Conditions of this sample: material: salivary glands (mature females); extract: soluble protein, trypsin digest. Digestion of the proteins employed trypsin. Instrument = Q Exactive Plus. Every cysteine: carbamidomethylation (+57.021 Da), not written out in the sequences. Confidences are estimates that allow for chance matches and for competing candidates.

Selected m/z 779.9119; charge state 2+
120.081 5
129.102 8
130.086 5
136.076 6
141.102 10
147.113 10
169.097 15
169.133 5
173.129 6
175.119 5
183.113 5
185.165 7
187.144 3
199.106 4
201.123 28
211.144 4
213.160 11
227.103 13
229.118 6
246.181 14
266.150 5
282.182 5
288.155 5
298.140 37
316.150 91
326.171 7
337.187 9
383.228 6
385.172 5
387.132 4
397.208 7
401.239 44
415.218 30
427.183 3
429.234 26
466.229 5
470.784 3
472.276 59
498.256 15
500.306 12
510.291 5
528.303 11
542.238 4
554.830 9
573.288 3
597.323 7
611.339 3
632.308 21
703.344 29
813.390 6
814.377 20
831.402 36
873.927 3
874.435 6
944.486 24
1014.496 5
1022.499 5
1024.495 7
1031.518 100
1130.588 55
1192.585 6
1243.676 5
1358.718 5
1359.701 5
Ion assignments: 129.102 [y1-18], 130.086 [y1-17], 147.113 [y1], 173.129 [a2], 183.113 [b2-18], 185.165 [internal-IV-28], 199.106 [internal-PE-28], 201.123 [b2], 213.160 [internal-IV], 227.103 [internal-PE], 229.118 [internal-DI], 246.181 [y2], 288.155 [a3], 298.140 [b3-18], 316.150 [b3], 326.171 [internal-PEV], 387.132 [internal-CPE], 401.239 [a4], 415.218 [internal-SDIV], 429.234 [b4], 472.276 [y4], 500.306 [a5], 510.291 [b5-18], 528.303 [b5], 597.323 [b6-18], 632.308 [y5], 703.344 [y6], 813.390 [y7-18], 814.377 [y7-17], 831.402 [y7], 944.486 [y8], 1014.496 [y9-17], 1031.518 [y9], 1130.588 [y10], 1243.676 [y11]
Proposed sequence: LSDIVSIQACPEVK
Certainty: very high
Modified residues: only the fixed ones
Chemical formula: C67H115N17O23S
Monoisotopic mass: 1557.8072 Da
Precursor mass error: +1.3 ppm
Bond coverage: 11 of 13
Order not fixed by the main ion series: L1-S2, P11-E12